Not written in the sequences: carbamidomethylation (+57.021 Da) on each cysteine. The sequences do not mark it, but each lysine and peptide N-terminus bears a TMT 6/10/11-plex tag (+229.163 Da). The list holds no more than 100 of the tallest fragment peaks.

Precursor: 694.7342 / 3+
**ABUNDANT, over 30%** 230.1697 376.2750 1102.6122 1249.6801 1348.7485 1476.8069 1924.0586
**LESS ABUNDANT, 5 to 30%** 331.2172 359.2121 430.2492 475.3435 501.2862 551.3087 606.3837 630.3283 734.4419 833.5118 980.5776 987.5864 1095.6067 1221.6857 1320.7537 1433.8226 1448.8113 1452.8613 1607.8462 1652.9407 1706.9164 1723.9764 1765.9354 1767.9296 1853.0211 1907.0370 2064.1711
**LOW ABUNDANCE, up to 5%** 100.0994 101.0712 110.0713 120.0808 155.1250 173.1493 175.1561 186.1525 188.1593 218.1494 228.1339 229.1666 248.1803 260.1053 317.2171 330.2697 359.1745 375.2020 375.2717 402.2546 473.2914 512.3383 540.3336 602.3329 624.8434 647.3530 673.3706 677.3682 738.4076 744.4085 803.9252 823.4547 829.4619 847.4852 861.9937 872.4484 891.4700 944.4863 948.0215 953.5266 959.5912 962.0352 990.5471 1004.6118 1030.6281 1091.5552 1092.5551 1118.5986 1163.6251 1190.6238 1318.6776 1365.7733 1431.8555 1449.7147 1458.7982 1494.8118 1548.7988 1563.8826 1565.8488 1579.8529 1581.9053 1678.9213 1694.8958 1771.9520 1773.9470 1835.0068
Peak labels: 376.2750 (y1 +K), 475.3435 (y2 +V), 606.3837 (y3 +M), 734.4419 (y4 +Q), 833.5118 (y5 +V), 980.5776 (y6 +F), 1095.6067 (y7 +D), 1452.8613 (y8 +K), 1581.9053 (y9 +E), 1652.9407 (y10 +A), 1723.9764 (y11 +A), 359.2121 (b1 +E), 430.2492 (b2 +A), 501.2862 (b3 +A), 630.3283 (b4 +E), 987.5864 (b5 +K), 1102.6122 (b6 +D), 1249.6801 (b7 +F), 1348.7485 (b8 +V), 1476.8069 (b9 +Q), 1607.8462 (b10 +M), 1706.9164 (b11 +V), 1563.8826 (y9-H2O), 1458.7982 (b9-H2O), 331.2172 (a1), 402.2546 (a2), 473.2914 (a3), 602.3329 (a4), 959.5912 (a5), 1221.6857 (a7), 1320.7537 (a8), 1448.8113 (a9), 1579.8529 (a10), 1678.9213 (a11), 228.1339 (VQ internal), 260.1053 (QM internal), 359.1745 (VQM internal), 375.2020 (FVQ internal), 673.3706 (AEKD internal), 101.0712 (Q immonium), 120.0808 (F immonium), 230.1697 (cleaved tag)
Assignment: EAAEKDFVQMVK
Match confidence: 99%
Modified residues: only the fixed ones
Calculated monoisotopic mass: 2081.1799 Da
Precursor mass error: +0.4 ppm
Bonds covered: 11 of 11
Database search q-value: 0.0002
Stretches of unproven order: none

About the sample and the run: This sample is of Staphylococcus aureus origin. Recorded for this sample: tmt mix: ticagrelor doses and temperatures (2D thermal proteome profiling). The peptides result from digestion with trypsin. Spectra from Q Exactive.